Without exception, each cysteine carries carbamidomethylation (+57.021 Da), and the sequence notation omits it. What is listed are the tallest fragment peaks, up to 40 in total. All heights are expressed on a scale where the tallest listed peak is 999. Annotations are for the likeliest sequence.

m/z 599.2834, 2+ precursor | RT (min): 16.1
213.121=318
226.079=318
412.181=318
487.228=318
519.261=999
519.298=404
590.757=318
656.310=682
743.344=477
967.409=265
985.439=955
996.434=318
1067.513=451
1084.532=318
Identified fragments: 519.261 -> y4+; 656.310 -> y5+; 743.344 -> y6+; 985.439 -> y8+; 1084.532 -> y9+; 213.121 -> b2+
Best hit: (+42.01)-AVNQSHTENR (confident)
Modified residues: acetylation on the N-terminus
Backbone bonds with an ion: 5 of 9
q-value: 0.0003
Neutral mass: 1196.552 Da
Order not fixed by the main ion series: N3-Q4, T7-R10

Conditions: Species in the dataset: Pan troglodytes and Pongo pygmaeus. The study asks why a chimpanzee sperm cryopreservation protocol works poorly for Bornean orangutans, comparing the ejaculates of the two species with lipidomics and proteomics. This proteomic dataset profiles sperm cells and seminal plasma from each species. Each sample was separated by SDS-PAGE and cut into four gel slices, which were analysed separately. Sample details: material: sperm cells. Enzyme used for proteolysis: trypsin. The instrument was Orbitrap Fusion.